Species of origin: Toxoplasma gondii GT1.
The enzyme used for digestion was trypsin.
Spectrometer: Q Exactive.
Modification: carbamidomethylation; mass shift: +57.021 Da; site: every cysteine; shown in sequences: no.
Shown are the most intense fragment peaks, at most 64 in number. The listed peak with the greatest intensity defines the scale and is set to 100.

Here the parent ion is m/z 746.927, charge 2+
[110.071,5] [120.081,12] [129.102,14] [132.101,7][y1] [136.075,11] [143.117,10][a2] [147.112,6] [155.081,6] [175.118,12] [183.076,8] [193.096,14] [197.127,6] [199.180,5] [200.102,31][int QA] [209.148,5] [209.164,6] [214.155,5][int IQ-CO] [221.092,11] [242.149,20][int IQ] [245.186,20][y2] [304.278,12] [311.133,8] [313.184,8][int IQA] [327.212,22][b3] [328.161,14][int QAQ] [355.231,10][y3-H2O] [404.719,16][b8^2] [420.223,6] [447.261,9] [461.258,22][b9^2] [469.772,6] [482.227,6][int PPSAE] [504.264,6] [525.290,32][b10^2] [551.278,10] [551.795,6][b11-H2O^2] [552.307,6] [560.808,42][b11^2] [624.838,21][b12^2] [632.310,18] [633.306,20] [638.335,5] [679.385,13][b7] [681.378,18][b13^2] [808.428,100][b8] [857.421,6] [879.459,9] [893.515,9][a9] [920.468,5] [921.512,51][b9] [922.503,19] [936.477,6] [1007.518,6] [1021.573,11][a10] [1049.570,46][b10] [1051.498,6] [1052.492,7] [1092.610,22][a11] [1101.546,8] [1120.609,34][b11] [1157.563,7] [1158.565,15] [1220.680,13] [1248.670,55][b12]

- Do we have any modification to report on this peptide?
  No, none.

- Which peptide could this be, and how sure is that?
  GIRPPSAEIQAQIL
Est. probability: 99%
Close rivals: -

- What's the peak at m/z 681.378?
  At m/z 681.378 the ion is b13^2, which denotes the first 13 residues (GIRPPSAEIQAQI), charge 2+.